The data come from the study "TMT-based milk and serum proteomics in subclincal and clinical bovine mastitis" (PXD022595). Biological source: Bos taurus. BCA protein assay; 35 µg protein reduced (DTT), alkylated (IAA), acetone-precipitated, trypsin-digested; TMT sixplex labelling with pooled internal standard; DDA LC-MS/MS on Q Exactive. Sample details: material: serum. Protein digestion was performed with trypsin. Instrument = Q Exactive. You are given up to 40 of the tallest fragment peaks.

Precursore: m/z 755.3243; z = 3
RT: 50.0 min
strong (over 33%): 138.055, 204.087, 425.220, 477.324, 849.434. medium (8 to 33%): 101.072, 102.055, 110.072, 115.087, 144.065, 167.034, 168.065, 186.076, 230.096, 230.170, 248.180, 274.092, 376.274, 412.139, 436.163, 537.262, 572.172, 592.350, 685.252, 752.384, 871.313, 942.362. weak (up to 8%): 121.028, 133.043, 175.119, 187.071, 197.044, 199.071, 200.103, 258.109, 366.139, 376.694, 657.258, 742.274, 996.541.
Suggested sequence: C(cam)GGHC(cam)IGEAQESEPC(cam)DTK(tmt), 0.99
Chemical formula: C86[13C]4H143N26[15N]O35S3
Calculated monoisotopic mass: 2262.9507 Da
Matched intensity: 55%
Cleavages seen: 11 of 17
From protein: Complement factor properdin (CFP, Q17QC8)
Location: 170-187
Precursor neutral mass: 2262.951 Da
Assigned peaks: {"y1": 376.274, "y2": 477.324, "y3": 592.350, "y4": 752.384, "y4^2": 376.694, "y5": 849.434, "y5^2": 425.220, "b4": 412.139, "b5": 572.172, "b6": 685.252, "b7": 742.274, "b8": 871.313, "b8^2": 436.163, "b9": 942.362, "a1": 133.043, "a6": 657.258, "int GE": 187.071, "int AQ": 200.103, "int QE": 258.109, "imm Q": 101.072, "imm E": 102.055, "imm H": 110.072, "cleaved tag": 230.170}